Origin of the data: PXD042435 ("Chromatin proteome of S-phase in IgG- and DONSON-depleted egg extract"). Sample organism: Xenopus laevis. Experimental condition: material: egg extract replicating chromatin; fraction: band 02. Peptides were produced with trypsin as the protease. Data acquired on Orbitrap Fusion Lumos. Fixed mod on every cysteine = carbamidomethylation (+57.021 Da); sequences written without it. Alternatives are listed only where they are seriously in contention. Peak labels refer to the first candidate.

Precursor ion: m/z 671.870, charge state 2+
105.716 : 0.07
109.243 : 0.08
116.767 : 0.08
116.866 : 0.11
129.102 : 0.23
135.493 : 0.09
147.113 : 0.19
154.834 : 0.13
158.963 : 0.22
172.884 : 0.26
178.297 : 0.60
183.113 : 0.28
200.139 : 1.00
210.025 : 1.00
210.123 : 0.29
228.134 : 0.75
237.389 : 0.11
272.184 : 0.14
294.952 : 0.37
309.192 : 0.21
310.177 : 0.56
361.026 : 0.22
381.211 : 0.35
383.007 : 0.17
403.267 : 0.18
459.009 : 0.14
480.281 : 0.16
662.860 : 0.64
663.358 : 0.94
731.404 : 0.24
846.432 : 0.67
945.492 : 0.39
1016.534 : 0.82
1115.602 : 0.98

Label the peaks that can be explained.
147.113 → y1 +K
403.267 → y3 +QK
731.404 → y6 +AEQ
846.432 → y7 +D
945.492 → y8 +V
1016.534 → y9 +A
1115.602 → y10 +V
228.134 → b2 +QV
129.102 → y1-H2O
210.123 → b2-H2O
309.192 → b3-H2O
310.177 → b3-NH3
381.211 → b4-NH3
480.281 → b5-NH3
200.139 → a2
662.860 → precursor-H2O 2+
663.358 → precursor-NH3 2+

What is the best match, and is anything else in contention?
QVVAVDAEQQKK, confident, 99%